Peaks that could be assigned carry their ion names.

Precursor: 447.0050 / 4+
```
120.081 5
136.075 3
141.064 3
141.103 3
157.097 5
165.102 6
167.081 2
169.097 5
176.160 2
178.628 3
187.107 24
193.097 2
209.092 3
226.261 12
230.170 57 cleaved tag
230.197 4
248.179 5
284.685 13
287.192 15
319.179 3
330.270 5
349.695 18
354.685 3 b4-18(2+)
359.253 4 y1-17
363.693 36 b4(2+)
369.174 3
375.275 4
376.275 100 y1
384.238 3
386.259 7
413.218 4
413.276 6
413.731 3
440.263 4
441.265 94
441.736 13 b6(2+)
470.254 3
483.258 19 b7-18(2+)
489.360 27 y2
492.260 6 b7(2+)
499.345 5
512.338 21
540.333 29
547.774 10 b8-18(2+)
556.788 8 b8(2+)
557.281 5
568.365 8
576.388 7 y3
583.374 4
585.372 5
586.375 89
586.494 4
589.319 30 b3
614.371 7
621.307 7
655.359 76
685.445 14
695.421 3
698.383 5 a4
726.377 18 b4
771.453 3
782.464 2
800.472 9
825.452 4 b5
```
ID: [+229.1629]-LMDHVGTEPSIK[+229.1629]
Confidence: very strong, 99%
Competing matches: -
Formula: C73[13C]8H135N17[15N]2O23S | Theoretical neutral mass: 1783.9908 Da | Error: +0.1 ppm | Explained intensity: 38% | Bonds covered: 9 of 11 | From protein: Dolichyl-diphosphooligosaccharide--protein glycosyltransferase subunit 2 (RPN2, P04844) | Protein's organism: Homo sapiens | Neutral mass: 1783.991 Da | Residues the ladder does not order: L1-D3

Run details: The sample originates from Homo sapiens. The sample: strain: SaOS-2; material: osteosarcoma cells; tmt mix: MST4 overexpression and empty vector control, three replicates each. Cleavage enzyme: trypsin. Mass spectrometer Orbitrap Fusion, fragmentation HCD.